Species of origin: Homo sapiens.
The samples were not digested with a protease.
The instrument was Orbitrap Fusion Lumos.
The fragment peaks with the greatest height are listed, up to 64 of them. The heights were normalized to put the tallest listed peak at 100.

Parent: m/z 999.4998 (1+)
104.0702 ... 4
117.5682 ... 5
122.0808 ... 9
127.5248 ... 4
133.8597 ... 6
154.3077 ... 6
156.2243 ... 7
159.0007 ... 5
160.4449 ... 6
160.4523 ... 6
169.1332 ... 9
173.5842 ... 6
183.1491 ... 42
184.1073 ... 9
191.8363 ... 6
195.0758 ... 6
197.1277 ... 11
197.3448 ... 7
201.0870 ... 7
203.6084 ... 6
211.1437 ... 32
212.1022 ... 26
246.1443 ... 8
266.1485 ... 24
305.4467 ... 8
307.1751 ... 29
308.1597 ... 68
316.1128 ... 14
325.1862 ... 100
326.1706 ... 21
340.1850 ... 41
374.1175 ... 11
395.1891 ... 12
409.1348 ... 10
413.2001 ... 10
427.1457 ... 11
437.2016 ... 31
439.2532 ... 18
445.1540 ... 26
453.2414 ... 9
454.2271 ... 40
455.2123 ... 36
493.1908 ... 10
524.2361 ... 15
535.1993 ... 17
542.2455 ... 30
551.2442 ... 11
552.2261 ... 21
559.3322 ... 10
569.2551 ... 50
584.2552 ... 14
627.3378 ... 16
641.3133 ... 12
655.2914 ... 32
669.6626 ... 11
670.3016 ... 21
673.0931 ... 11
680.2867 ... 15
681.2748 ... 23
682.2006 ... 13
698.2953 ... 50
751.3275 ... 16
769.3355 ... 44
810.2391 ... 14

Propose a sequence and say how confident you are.
NPIEDEAVI, 99%

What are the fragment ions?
{"325.1862": "b3", "698.2953": "b6", "569.2551": "b5", "769.3355": "b7", "340.1850": "PIE internal", "454.2271": "b4", "455.2123": "PIED internal", "655.2914": "PIEDEA internal", "437.2016": "b4-NH3", "212.1022": "b2", "445.1540": "EDEA internal", "681.2748": "b6-NH3", "552.2261": "b5-NH3", "670.3016": "a6", "751.3275": "b7-H2O", "680.2867": "b6-H2O", "584.2552": "PIEDE internal", "316.1128": "DEA internal", "551.2442": "b5-H2O", "374.1175": "EDE internal", "184.1073": "a2"}